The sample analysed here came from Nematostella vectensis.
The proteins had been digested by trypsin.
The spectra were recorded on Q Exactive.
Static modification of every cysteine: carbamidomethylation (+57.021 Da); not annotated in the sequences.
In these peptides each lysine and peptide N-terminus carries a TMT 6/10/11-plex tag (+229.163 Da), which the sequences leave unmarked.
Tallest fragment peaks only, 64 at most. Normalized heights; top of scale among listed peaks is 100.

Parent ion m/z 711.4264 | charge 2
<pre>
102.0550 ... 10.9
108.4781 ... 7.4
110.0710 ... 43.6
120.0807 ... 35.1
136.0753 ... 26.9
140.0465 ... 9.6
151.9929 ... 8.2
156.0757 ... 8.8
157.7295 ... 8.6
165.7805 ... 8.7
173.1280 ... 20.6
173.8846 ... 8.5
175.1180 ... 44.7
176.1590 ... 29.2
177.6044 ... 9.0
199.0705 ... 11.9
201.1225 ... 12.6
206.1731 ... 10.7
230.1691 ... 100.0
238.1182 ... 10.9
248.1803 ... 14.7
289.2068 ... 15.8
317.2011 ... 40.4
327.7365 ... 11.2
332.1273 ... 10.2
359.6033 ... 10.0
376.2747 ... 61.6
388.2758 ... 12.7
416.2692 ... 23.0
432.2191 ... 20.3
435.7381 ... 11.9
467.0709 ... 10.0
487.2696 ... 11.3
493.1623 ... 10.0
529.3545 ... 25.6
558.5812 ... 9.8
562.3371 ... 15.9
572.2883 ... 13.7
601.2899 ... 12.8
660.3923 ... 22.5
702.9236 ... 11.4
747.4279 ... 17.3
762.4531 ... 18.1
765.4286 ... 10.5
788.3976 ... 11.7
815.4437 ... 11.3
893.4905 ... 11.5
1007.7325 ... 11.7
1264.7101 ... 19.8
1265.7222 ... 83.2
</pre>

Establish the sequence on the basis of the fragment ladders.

For the precursor at m/z 711.4264 in charge state 2+, the neutral mass is 1420.838 Da.

Beginning at water plus a proton (19.018), read the y ions from the C-terminus:
y1 376.2747: +357.2569 = K(+229.16)
y ion 562.3371: +186.0624 = tentatively W, or A + D, or E + G, order unknown
y ion 762.4531: +200.1160 = tentatively L/I + S, or T + V, order unknown
y ion 893.4905: +131.0374 = M
From the last y ion to the whole peptide (MH+): 528.36 = a gap that this step does not resolve

Here is the b series, read from the N-terminus and starting from a proton (1.007):
b1 317.2011: +316.1938 = S with the terminal +229.16
b2 416.2692: +99.0681 = V
b3 529.3545: +113.0853 = L/I
b4 660.3923: +131.0378 = M
b5 747.4279: +87.0356 = S

Across the two ladders, b 747.4279 to the complement of y 562.3371: 113.09 = L/I

What the steps support is SVLMSL<186.0624>K; they leave the rest open. L is written for L/I.

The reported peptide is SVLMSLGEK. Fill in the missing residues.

186.0624 Da is GE, whose residues add up to 186.064.
Its calculated mass is 1420.837 Da, and the precursor gives 1420.838.

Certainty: 99%
Assignments:
  102.06 E immonium
  230.17 tag ion
  289.21 a_1
  317.20 b_1
  376.27 y_1
  388.28 a_2
  416.27 b_2
  529.35 b_3
  562.34 y_3
  660.39 b_4
  747.43 b_5
  762.45 y_5
  893.49 y_6